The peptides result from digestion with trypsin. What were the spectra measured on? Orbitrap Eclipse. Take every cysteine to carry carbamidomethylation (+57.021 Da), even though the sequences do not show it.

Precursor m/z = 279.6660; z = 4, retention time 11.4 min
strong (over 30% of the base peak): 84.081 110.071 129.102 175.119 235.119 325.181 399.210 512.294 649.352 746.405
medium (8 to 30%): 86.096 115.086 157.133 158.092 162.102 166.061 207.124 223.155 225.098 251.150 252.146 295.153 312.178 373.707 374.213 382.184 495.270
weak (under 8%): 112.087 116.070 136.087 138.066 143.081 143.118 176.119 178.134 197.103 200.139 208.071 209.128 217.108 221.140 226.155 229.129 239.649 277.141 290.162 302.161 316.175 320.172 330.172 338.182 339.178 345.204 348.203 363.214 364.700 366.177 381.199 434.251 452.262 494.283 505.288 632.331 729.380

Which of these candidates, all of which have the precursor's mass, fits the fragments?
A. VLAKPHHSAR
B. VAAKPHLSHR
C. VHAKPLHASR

(B)

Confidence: near certain
Fragment ions:
y1 175.12
y2 312.18
y3 399.21
y4 512.29
y5 649.35
y5++ 325.18
y6 746.41
y6++ 373.71
y1-NH3 158.09
y2-NH3 295.15
y3-H2O 381.20
y3-NH3 382.18
y4-H2O 494.28
y4-NH3 495.27
y5-NH3 632.33
y5-H2O++ 316.18
y6-NH3 729.38
y6-H2O++ 364.70
a2 143.12
internal AA-CO 115.09
internal AA 143.08
internal SH-CO 197.10
internal AK 200.14
internal PH-CO 207.12
internal HL-CO 223.16
internal SH 225.10
internal KP 226.16
internal PH 235.12
internal HL 251.15
internal HLS-H2O 320.17
internal HLS 338.18
internal PHL 348.20
internal KPH 363.21
internal AKPH 434.25
imm K-NH3 84.08
imm L/I 86.10
imm H 110.07
imm R-NH3 112.09